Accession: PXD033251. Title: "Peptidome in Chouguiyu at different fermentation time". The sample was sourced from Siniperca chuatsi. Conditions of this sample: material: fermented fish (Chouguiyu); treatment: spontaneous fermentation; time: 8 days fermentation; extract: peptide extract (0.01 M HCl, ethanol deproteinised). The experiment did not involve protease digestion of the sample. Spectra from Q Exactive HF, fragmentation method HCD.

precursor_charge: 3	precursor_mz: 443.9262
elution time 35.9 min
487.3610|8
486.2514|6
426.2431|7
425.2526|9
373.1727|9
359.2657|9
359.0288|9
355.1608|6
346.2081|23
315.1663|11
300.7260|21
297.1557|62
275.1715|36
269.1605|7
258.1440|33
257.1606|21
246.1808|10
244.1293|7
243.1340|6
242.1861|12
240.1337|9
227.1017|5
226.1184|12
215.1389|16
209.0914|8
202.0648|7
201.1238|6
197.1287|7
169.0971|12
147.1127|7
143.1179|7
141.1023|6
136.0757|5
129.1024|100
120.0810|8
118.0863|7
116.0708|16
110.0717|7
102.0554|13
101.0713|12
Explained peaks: y1 +V at 118.0863, y2 +K at 246.1808, y3 +I at 359.2657, y4 +K at 487.3610, y5^2 +L at 300.7260, b2 +DK at 244.1293, b3 +E at 373.1727, b4 +I at 486.2514, b2-H2O at 226.1184, b2-NH3 at 227.1017, b3-H2O at 355.1608, immonium E at 102.0554
Proposed peptides:
  DKEIEDLKIKV (0.99)
Elemental formula: C59H104N14O20
Monoisotopic mass: 1328.7551 Da
Precursor error: +1.2 ppm
Explained intensity: 19%
Protein match: Troponin I (B9VJM2)
Position in protein: 86-96
Residues the ladder does not order: D1-K2, E5-D6